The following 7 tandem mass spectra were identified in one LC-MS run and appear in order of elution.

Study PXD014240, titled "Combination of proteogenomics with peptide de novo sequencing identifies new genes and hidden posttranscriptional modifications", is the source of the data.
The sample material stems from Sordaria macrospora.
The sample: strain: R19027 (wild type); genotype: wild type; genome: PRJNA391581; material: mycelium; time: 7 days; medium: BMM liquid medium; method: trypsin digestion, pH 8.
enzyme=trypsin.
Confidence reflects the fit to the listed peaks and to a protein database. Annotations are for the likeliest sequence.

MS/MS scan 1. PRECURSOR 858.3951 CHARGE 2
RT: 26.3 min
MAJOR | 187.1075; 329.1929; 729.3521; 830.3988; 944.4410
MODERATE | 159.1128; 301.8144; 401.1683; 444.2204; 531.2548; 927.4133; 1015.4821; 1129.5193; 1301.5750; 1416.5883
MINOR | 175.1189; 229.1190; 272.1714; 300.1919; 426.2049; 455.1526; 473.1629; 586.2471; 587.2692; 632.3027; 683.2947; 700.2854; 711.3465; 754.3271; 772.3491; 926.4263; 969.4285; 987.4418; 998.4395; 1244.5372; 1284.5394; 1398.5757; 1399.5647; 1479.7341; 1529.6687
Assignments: 175.1189 = y1, 272.1714 = y2, 329.1929 = y3, 444.2204 = y4, 531.2548 = y5, 632.3027 = y6, 729.3521 = y7, 830.3988 = y8, 944.4410 = y9, 1015.4821 = y10, 1129.5193 = y11, 1244.5372 = y12, 1301.5750 = y13, 1416.5883 = y14, 1529.6687 = y15, 187.1075 = b2, 300.1919 = b3, 587.2692 = b6, 772.3491 = b8, 987.4418 = b10, 711.3465 = y7-H2O, 926.4263 = y9-H2O, 927.4133 = y9-NH3, 998.4395 = y10-NH3, 1284.5394 = y13-NH3, 1398.5757 = y14-H2O, 1399.5647 = y14-NH3, 700.2854 = y14-NH3 2+, 683.2947 = b7-H2O, 754.3271 = b8-H2O, 969.4285 = b10-H2O, 159.1128 = a2, 229.1190 = internal-ID, 401.1683 = internal-IDGD
Leading candidate: SVIDGDNANTPTSN[+0.9840]GPR
ID confidence: almost certain
PTMs: deamidation on N14
Calculated mass: 1714.7758 Da
Error: -0.1 ppm
Explained intensity: 94%
Precursor neutral mass: 1714.776 Da

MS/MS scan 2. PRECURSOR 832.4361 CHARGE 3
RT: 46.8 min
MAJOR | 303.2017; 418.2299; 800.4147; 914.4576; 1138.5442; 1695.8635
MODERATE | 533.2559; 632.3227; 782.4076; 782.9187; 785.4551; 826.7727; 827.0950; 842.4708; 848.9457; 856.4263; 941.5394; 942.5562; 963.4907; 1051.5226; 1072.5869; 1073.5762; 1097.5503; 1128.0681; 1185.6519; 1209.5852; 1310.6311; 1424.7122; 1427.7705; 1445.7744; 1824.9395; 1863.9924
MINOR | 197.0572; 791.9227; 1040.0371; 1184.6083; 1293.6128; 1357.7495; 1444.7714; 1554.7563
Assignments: 303.2017 = y3, 418.2299 = y4, 533.2559 = y5, 632.3227 = y6, 800.4147 = y8, 914.4576 = y9, 1051.5226 = y10, 1138.5442 = y11, 1209.5852 = y12, 1310.6311 = y13, 1554.7563 = y15, 785.4551 = b7, 842.4708 = b8, 941.5394 = b9, 1072.5869 = b10, 1185.6519 = b11, 1357.7495 = b13, 1444.7714 = b14, 1695.8635 = b16, 1863.9924 = b18, 782.4076 = y8-H2O, 1293.6128 = y13-NH3, 1427.7705 = b14-NH3, 782.9187 = b15-NH3 2+, 1445.7744 = b14 isotope
Leading candidate: KLNSQTIGVMITASHNPAVDN[+0.9840]GVK
ID confidence: almost certain
PTMs: deamidation on N21
Calculated mass: 2494.2850 Da
Error: +0.6 ppm
Explained intensity: 77%
Precursor neutral mass: 2494.286 Da

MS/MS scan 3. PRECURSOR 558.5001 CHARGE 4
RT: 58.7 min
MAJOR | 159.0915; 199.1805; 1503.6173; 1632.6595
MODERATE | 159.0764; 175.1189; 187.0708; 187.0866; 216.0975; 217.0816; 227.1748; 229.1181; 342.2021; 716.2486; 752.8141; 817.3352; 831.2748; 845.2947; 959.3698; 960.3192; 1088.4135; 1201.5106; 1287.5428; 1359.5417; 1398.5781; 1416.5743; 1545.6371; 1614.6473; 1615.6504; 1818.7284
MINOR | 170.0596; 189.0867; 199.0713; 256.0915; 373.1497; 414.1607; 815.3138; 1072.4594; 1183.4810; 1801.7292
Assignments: 175.1189 = y1, 845.2947 = y4, 960.3192 = y5, 1088.4135 = y6, 1201.5106 = y7, 1416.5743 = y9, 1545.6371 = y10, 1632.6595 = y11, 1818.7284 = y12, 227.1748 = b2, 342.2021 = b3, 1183.4810 = y7-H2O, 1398.5781 = y9-H2O, 1614.6473 = y11-H2O, 1615.6504 = y11-NH3, 1801.7292 = y12-NH3, 199.1805 = a2, 159.0764 = internal-DA-CO, 187.0708 = internal-DA, 189.0867 = internal-SE-CO, 199.0713 = internal-SE-H2O, 216.0975 = internal-SQ, 217.0816 = internal-SE, 229.1181 = internal-ID, 373.1497 = internal-DAW, 159.0915 = immonium W
Leading candidate: LIDAWSESQLKDFC[+305.0682]DR
ID confidence: highly likely
PTMs: glutathionylation on C14
Calculated mass: 2229.9671 Da
Error: +1.9 ppm
Explained intensity: 76%
Precursor neutral mass: 2229.971 Da

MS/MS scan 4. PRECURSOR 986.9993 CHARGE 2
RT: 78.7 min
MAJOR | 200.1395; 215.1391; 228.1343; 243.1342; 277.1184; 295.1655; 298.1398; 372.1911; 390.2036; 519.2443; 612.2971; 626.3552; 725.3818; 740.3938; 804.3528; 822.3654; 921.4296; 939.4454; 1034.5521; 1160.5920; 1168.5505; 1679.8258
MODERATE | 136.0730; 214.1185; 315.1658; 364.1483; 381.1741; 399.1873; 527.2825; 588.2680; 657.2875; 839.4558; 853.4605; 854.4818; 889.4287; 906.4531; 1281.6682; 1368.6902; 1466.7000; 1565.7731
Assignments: 295.1655 = y2, 906.4531 = y8, 1034.5521 = y9, 243.1342 = b2, 390.2036 = b3, 519.2443 = b4, 939.4454 = b8, 889.4287 = y8-NH3, 1565.7731 = y14-H2O, 372.1911 = b3-H2O, 588.2680 = b5-H2O, 822.3654 = b7-H2O, 921.4296 = b8-H2O, 215.1391 = a2, 298.1398 = internal-PAE, 315.1658 = internal-TVN, 364.1483 = internal-FES, 399.1873 = internal-PAET, 612.2971 = internal-PAETVN
Leading candidate: ELFESSFVKPAETVNLY
ID confidence: highly likely
PTMs: none
Calculated mass: 1971.9830 Da
Error: +0.6 ppm
Explained intensity: 47%
Precursor neutral mass: 1971.984 Da

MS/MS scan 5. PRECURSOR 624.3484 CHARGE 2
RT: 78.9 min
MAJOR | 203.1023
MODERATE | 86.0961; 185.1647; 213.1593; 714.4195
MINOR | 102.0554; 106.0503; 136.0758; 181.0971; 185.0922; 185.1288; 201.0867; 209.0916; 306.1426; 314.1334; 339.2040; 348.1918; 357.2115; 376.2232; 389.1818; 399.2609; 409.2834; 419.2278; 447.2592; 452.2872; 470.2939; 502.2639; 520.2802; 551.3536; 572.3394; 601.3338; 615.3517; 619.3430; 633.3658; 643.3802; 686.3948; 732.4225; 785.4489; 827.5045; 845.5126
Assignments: 106.0503 = y1, 203.1023 = y2, 213.1593 = b2, 376.2232 = b3, 447.2592 = b4, 619.3430 = b6, 732.4225 = b7, 845.5126 = b8, 185.0922 = y2-H2O, 314.1334 = y3-H2O, 601.3338 = b6-H2O, 714.4195 = b7-H2O, 827.5045 = b8-H2O, 185.1647 = a2, 185.1288 = internal-LA, 201.0867 = internal-AE, 306.1426 = internal-YAA, 348.1918 = internal-LYA, 357.2115 = internal-AATL, 399.2609 = internal-ATLL, 419.2278 = internal-LYAA, 86.0961 = immonium L/I, 102.0554 = immonium E, 136.0758 = immonium Y
Leading candidate: VLYAATLLAEPS
ID confidence: almost certain
PTMs: none
Calculated mass: 1246.6809 Da
Error: +1.1 ppm
Explained intensity: 84%
Precursor neutral mass: 1246.682 Da

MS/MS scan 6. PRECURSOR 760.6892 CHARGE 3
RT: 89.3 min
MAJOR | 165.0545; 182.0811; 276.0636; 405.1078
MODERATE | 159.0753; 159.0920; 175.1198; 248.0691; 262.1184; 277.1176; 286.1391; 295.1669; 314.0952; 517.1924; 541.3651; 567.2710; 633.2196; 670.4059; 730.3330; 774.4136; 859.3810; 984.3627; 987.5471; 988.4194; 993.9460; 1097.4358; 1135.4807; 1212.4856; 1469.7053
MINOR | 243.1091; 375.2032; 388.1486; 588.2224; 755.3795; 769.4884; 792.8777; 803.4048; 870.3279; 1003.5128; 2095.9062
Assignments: 182.0811 = y1, 295.1669 = y2, 276.0636 = b2, 405.1078 = b3, 633.2196 = b5, 984.3627 = b8, 1097.4358 = b9, 1212.4856 = b10, 248.0691 = a2, 262.1184 = internal-GGF, 286.1391 = internal-IGD, 375.2032 = internal-GGFI
Leading candidate: DC[+57.0215]EIDVHDIDKVGGFIGDLY
ID confidence: highly likely
PTMs: carbamidomethylation on C2
Calculated mass: 2279.0416 Da
Error: +1.8 ppm
Explained intensity: 44%
Precursor neutral mass: 2279.046 Da

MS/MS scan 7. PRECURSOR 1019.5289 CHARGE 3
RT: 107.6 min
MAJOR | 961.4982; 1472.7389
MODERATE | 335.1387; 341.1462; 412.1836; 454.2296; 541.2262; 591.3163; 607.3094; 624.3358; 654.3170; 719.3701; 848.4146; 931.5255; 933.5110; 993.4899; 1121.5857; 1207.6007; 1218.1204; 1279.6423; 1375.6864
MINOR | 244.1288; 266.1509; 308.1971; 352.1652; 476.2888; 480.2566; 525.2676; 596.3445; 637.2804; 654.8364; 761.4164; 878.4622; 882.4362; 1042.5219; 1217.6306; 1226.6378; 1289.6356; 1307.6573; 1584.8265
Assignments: 352.1652 = y2, 480.2566 = y3, 882.4362 = y7, 1207.6007 = y10, 1375.6864 = y12, 1472.7389 = y13, 624.3358 = b6, 931.5255 = b9, 1584.8265 = b15, 607.3094 = b6-NH3, 596.3445 = a6, 266.1509 = internal-PPA, 308.1971 = internal-LPP, 341.1462 = internal-PDQ, 412.1836 = internal-APDQ, 454.2296 = internal-PDQL, 476.2888 = internal-PPLPA, 541.2262 = internal-PANEE, 591.3163 = internal-PPAPID
Leading candidate: VAPDQLPPLPANEELPPAPIDSSIDKWF
ID confidence: highly likely
PTMs: none
Calculated mass: 3055.5543 Da
Error: +3.5 ppm
Explained intensity: 54%
Precursor neutral mass: 3055.565 Da